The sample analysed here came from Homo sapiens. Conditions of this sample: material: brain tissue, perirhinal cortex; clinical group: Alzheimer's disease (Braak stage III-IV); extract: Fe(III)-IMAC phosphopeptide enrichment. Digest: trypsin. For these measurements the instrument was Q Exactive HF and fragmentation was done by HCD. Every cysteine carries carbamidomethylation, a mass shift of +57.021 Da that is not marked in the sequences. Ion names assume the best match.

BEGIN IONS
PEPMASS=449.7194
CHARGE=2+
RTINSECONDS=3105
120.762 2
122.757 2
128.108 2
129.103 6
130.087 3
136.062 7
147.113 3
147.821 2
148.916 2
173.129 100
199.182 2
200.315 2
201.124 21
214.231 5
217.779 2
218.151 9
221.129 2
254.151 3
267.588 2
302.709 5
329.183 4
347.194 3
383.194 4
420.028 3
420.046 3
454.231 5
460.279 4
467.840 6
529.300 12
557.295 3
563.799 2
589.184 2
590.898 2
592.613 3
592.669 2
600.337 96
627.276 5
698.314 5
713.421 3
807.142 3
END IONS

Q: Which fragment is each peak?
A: y1 +K 147.113, y2 +A 218.151, y3 +E 347.194, y4 +I 460.279, y5 +S(+79.97) 627.276, y6 +A 698.314, b2 +SL 201.124, y1-H2O 129.103, y1-NH3 130.087, y3-H2O 329.183, y5-H3PO4 529.300, y6-H3PO4 600.337, y7-H3PO4 713.421, b3-H2O 254.151, a2 173.129

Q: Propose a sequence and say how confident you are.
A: SLAS(+79.97)IEAK
Match confidence: 99%

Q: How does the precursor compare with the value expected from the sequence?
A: Against the calculated m/z of 449.7177, the error is +3.8 ppm.

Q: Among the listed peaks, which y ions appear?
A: y1, y2, y3, y4, y5 and y6.